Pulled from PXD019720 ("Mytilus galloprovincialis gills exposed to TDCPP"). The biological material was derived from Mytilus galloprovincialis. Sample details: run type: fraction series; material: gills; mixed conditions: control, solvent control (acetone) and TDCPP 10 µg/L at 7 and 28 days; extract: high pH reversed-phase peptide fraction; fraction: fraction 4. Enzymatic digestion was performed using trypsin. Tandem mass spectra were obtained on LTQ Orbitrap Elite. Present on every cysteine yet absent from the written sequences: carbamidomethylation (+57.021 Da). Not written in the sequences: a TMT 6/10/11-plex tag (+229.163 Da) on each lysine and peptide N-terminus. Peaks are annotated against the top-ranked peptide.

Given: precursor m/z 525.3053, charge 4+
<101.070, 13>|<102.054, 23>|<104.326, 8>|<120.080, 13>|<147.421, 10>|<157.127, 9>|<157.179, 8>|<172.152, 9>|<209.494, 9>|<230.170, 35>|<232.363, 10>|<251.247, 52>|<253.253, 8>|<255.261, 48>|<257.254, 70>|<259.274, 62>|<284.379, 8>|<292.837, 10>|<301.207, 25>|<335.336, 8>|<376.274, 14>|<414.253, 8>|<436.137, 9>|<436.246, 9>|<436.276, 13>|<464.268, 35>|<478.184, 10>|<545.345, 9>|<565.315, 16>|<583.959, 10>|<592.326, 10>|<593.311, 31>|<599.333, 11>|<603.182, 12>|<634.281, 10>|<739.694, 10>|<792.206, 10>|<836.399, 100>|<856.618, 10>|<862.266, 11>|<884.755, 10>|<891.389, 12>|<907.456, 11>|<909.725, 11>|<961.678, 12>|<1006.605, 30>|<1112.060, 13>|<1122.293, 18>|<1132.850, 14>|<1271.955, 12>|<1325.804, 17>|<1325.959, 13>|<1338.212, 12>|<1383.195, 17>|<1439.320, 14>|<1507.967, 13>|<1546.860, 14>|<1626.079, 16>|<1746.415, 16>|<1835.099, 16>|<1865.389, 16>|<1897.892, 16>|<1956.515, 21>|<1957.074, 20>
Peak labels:
376.27	y1 +K
301.21	b1 +A
464.27	b2 +Y
593.31	b3 +E
836.40	b5 +QD
436.28	a2
565.32	a3
101.07	imm(Q)
102.05	imm(E)
230.17	whole tag
Best hit: AYEQDVTESLKK
Reliability: good
Molecular formula: C85[13C]12H159N18[15N]3O29 | Precursor error: -0.3 ppm | Share of listed intensity explained: 27% | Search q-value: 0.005 | Measured neutral mass: 2097.192 Da | Stretches of unproven order: Q4-D5, V6-K11